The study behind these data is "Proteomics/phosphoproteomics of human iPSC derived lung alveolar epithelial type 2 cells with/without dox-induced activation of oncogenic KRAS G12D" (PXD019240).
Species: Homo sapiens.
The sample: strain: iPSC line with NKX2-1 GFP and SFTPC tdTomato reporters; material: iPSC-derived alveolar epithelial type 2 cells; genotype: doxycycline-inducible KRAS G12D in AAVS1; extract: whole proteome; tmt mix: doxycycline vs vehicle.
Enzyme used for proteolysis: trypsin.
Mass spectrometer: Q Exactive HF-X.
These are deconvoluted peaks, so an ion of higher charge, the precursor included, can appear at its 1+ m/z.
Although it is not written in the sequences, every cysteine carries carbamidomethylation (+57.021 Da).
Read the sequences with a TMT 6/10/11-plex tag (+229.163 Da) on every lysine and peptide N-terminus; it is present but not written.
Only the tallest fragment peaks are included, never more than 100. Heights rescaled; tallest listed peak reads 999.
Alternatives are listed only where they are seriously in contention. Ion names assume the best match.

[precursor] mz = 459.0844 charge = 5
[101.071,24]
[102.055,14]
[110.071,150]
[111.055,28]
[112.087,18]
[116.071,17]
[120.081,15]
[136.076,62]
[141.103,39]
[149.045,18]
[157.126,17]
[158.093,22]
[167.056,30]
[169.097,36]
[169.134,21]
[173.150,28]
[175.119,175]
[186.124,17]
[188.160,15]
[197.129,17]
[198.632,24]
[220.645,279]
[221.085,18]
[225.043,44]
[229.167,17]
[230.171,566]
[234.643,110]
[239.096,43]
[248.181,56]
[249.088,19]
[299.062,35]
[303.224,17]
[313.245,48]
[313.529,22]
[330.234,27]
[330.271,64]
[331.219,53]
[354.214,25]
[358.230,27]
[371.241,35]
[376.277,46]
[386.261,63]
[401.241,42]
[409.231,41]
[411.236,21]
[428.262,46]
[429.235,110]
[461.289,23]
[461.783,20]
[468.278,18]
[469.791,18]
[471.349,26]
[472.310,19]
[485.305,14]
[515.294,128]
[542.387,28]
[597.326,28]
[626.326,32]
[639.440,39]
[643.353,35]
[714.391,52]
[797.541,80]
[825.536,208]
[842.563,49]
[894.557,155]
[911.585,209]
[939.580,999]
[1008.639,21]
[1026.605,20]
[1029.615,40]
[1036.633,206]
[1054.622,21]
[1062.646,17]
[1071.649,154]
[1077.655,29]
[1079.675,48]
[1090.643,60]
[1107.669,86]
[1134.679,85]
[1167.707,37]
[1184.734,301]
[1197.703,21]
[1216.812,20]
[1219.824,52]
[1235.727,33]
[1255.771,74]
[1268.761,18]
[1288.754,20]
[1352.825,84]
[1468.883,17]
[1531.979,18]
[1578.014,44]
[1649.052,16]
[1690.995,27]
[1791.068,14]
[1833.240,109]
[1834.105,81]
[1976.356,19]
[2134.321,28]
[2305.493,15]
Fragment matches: {"y1": 175.119, "y3": 371.241, "y3²⁺": 186.124, "y4": 428.262, "y5": 515.294, "y6": 643.353, "y7": 714.391, "y8": 1071.649, "y9": 1184.734, "y10": 1255.771, "y11": 1352.825, "b1": 331.219, "b2": 468.278, "b2²⁺": 234.643, "b3": 825.536, "b4": 939.580, "b5": 1036.633, "b6": 1107.669, "b8": 1578.014, "b9": 1649.052, "y1-NH3": 158.093, "y3-NH3": 354.214, "y4-NH3": 411.236, "y6-NH3": 626.326, "y8-NH3": 1054.622, "y9-NH3": 1167.707, "b4-H2O²⁺": 461.289, "b4-NH3²⁺": 461.783, "b6-NH3": 1090.643, "a1": 303.224, "a3": 797.541, "a4": 911.585, "a5": 1008.639, "a6": 1079.675, "PA-CO internal": 141.103, "PA internal": 169.097, "PV-CO internal": 169.134, "PV internal": 197.129, "LK internal": 471.349, "KN internal": 472.310, "ALK internal": 542.387, "PALK internal": 639.440, "immonium Q": 101.071, "immonium H": 110.071, "immonium R-NH3": 112.087, "tag ion": 230.171}
Peptide matches: {"THKNPALKAQSGPVR": "very strong"}
Modified residues: only the fixed ones
Formula: C93[13C]12H178N27[15N]3O26
Calculated mass: 2290.3842 Da
Error: +0.6 ppm
Bonds covered: 13 of 14
Species: Homo sapiens
Measured neutral mass: 2290.386 Da
Stretches of unproven order: P13-V14